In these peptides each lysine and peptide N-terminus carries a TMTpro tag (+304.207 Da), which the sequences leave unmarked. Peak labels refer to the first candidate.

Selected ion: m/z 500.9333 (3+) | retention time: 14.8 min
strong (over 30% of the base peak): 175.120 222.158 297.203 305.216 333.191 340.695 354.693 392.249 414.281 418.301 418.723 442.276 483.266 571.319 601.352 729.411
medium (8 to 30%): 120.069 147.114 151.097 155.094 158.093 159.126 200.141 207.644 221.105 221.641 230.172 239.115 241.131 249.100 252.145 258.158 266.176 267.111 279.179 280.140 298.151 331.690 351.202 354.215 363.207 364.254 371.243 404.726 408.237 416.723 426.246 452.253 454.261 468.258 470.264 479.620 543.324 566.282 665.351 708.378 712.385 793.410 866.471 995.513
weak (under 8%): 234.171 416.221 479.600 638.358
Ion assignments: y1 175.120 | y4 566.282 | y5 665.351 | y6 793.410 | b1 442.276 | b1^2+ 221.641 | b2 571.319 | b3 708.378 | b3^2+ 354.693 | b4^2+ 418.723 | b5^2+ 468.258 | y1-NH3 158.093 | y5-CH4SO 601.352 | y6-CH4SO 729.411 | y7-CH4SO 866.471 | y8-CH4SO 995.513 | a1 414.281 | a2 543.324 | prec-CH4SO^3+ 479.600 | tag ion 305.216
Possible peptides:
1. HEHQVM[+15.9949]LMR (0.60)
2. HEHQVMLM[+15.9949]R (0.40)
The site of the modification is ambiguous.
Species: Mus musculus

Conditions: The material is from Mus musculus. Recorded for this sample: run type: fraction series; material: cerebellum; fraction: 64. Protease: trypsin. Note that the data were acquired on Orbitrap Exploris 480 with HCD fragmentation.